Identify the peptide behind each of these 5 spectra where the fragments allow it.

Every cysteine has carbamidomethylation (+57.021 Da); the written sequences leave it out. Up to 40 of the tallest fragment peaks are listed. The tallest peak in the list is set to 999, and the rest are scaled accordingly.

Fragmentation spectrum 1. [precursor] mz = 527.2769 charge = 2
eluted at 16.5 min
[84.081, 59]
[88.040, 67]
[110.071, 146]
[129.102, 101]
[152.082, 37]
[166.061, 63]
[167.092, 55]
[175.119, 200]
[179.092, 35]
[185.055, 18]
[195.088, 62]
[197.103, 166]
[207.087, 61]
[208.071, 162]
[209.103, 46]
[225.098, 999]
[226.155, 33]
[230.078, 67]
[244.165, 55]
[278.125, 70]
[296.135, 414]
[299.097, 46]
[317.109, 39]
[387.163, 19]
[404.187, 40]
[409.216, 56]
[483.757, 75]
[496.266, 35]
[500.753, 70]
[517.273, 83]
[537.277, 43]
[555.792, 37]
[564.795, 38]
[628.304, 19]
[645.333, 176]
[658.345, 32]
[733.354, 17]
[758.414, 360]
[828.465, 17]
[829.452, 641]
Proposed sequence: SHALQLNN(+0.98)R
P(correct): 90%
Other possibilities: SHALQLN(+0.98)NR (5%)
The doubt is over which residue is modified.
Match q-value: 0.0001
Peak labels for the leading candidate: b2 (225.098), y7 (829.452), b3 (296.135), y6 (758.414), y1 (175.119), y5 (645.333), a2 (197.103), imm H (110.071), y4 (517.273), y8^2+ (483.757), b3-H2O (278.125), int(NN(+0.98)) (230.078), b2-H2O (207.087), b4 (409.216), int(HA) (209.103), b5 (537.277), y3 (404.187), y5-NH3 (628.304), y3-NH3 (387.163)

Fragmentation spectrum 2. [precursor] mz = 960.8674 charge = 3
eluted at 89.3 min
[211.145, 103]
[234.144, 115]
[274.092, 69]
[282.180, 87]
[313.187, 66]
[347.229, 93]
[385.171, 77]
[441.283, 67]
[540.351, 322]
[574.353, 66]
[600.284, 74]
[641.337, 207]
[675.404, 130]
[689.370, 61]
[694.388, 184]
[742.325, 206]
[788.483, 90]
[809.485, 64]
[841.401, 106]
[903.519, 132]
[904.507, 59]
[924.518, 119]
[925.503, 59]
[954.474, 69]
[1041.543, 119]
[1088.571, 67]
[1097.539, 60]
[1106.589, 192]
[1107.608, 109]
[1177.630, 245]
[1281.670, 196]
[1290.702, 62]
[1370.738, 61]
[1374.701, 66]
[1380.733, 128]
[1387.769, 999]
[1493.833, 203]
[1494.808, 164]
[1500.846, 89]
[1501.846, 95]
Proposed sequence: no peptide assigned

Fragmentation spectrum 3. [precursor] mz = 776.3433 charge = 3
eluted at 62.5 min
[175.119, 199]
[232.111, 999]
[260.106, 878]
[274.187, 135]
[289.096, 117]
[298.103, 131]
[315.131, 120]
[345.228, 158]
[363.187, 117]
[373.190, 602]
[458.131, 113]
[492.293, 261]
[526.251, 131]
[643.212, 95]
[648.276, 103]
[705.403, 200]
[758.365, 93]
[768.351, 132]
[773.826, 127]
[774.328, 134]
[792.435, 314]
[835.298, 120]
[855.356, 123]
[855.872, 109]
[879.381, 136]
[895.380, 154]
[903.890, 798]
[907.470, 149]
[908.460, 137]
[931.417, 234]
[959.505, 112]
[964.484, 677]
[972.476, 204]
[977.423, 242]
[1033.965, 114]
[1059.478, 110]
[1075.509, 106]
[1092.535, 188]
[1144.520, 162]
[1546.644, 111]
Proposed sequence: CVLFPYGGCQGN(+0.98)GNKFYSEK isolated at M+1
P(correct): 90%
Other possibilities: none
Peak labels: a2 (232.111), b2 (260.106), y16^2+ (903.890), b3 (373.190), y17^2+ (977.423), y8 (972.476), y10 (1144.520), y16-NH3^2+ (895.380), y14^2+ iso1 (774.328), y4 (526.251), y14^2+ (773.826), y15^2+ (855.356), int(CQ) (289.096), y3 (363.187), y18^2+ (1033.965), y14 (1546.644)

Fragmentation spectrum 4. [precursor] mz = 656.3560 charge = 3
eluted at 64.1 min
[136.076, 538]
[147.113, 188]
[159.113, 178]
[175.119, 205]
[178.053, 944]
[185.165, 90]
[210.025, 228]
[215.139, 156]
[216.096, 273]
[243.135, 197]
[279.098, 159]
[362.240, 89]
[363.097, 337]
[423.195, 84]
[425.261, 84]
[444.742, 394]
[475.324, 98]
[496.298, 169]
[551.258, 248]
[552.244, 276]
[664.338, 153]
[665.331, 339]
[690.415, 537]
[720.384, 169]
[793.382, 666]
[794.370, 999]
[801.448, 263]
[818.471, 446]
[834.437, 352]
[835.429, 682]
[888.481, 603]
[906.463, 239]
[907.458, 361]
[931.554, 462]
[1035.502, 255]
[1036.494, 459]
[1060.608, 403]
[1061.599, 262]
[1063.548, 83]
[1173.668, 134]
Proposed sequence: HGVQ(+0.98)ELEIELQSQLSKK
P(correct): 65%
Other possibilities: HGVQELEIELQSQLSKK isolated at M+1 (30%)
Deamidation and a 13C precursor both add about 1 Da.
Peak labels for the leading candidate: b7 (794.370), y6 (690.415), y8 (931.554), b9 (1036.494), y7 (818.471), y9 (1060.608), b8 (907.458), b6 (665.331), b5 (552.244), int(QS) (216.096), y7-NH3 (801.448), int(EL) (243.135), y1 (147.113), int(EL-CO) (215.139), y10 (1173.668), y4 (475.324), y3 (362.240), b4 (423.195)

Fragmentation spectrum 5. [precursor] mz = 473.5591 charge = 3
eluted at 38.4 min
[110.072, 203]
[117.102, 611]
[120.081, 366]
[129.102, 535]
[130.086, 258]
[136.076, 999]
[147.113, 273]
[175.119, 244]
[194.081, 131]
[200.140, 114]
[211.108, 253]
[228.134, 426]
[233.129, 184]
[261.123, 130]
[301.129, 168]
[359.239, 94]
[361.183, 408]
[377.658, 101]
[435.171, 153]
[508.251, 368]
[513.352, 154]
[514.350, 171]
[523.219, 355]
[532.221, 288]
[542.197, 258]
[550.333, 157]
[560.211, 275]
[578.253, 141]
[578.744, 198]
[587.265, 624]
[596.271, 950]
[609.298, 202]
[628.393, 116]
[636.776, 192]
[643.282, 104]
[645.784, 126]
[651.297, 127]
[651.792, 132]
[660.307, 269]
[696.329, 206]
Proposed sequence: VQPYLDDFQKK, carrying a calcium ion in place of two protons (+37.947 Da) at an undetermined site
P(correct): 40%
Other possibilities: something else (60%)
Peak labels: imm Y (136.076), y9^2+ (596.271), y9-H2O^2+ (587.265), y1-H2O (129.102), b2 (228.134), imm F (120.081), y1 (147.113), y10^2+ (660.307), y1-NH3 (130.086), b2-NH3 (211.108), b10^2+ (636.776), int(PY-CO) (233.129), y4 (550.333), y10-NH3^2+ (651.792), int(PY) (261.123), y10-H2O^2+ (651.297), a2 (200.140)

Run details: Taxonomy: Homo sapiens. Cleavage enzyme: trypsin. The instrument was Q Exactive HF.